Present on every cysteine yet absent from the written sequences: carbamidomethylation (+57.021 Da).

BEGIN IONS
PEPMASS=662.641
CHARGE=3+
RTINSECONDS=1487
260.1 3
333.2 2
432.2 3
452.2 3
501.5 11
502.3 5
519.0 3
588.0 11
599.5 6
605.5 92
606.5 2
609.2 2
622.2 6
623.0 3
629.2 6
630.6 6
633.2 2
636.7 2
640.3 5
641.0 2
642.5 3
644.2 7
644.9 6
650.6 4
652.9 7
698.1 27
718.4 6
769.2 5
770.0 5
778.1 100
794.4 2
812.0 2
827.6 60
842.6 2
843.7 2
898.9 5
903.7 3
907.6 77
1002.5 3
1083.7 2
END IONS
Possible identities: {"TACVCGYGDVGKGCAAALR": 0.99}
PTMs: only the fixed ones | Formula: C80H132N26O27S3 | Calculated mass: 1984.8917 Da | Backbone bonds with an ion: 9 of 18 | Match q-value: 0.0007 | Protein's organism: Trypanosoma brucei | Precursor neutral mass: 1984.901 Da | Residues whose order the peaks leave open: T1-A2, G6-Y7, G8-D9, G11-K12, G13-C14, A15-R19
Fragment annotation: y5 (501.5), y7 (718.4), y9 (903.7), y10 (1002.5), y12 2+ (588.0), y14 2+ (698.1), y15 2+ (778.1), y16 2+ (827.6), y17 2+ (907.6), y17 3+ (605.5), b3 (333.2), b4 (432.2), b10 (1083.7), b7-H2O (794.4)

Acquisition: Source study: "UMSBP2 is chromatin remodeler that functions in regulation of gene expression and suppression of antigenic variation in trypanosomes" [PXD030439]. Sample origin: Trypanosoma brucei. Cell lysate passed over TbUMSBP2 affinity column; high-salt eluates separated by SDS-PAGE, bands excised and trypsin-digested; peptides analysed by LC-MS/MS on LTQ Orbitrap. Experimental condition: material: cell lysate; treatment: affinity pull-down with TbUMSBP2 bait; extract: high-salt eluate, SDS-PAGE gel band, tryptic digest. Proteolytic enzyme: trypsin. Recorded with CID fragmentation (instrument: LTQ Orbitrap). The fragment scans are low resolution (about ±0.5 m/z).